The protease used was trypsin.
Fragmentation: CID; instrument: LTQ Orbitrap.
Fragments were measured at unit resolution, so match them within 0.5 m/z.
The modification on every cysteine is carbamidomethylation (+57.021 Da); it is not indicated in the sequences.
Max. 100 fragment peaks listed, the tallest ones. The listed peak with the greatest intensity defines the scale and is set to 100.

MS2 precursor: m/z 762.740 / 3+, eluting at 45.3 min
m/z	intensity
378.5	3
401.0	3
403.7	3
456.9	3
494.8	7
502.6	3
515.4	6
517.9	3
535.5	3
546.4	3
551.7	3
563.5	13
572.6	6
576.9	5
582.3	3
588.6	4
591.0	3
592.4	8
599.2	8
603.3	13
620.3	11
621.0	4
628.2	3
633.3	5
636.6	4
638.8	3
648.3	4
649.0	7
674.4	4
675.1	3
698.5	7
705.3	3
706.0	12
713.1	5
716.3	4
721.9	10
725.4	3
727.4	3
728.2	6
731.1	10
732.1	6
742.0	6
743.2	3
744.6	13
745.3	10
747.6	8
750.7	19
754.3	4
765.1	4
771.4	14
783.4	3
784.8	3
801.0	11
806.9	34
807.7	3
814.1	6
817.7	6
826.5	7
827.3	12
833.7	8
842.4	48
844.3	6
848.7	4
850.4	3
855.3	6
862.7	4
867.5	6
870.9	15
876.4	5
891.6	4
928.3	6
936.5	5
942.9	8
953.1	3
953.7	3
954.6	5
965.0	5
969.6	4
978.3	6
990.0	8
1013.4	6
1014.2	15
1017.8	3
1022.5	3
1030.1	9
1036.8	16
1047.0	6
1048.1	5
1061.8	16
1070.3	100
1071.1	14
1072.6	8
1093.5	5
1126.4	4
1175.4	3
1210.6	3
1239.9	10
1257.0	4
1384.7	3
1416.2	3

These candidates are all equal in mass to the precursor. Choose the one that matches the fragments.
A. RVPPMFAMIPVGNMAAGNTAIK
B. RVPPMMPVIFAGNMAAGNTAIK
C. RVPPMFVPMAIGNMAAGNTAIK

Option C.

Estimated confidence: 99%
Annotated peaks: 1070.3 -> b(21)^2; 842.4 -> b(16)^2; 806.9 -> b(15)^2; 1061.8 -> b(21)-18^2 or b(21)-17^2; 1014.2 -> b(20)^2; 870.9 -> b(17)^2; 771.4 -> b(14)^2; 603.3 -> y(6); 827.3 -> b(7); 706.0 -> b(13)^2; 620.3 -> b(11)^2; 745.3 -> y(8); 876.4 -> y(9); 674.4 -> y(7); 546.4 -> y(5)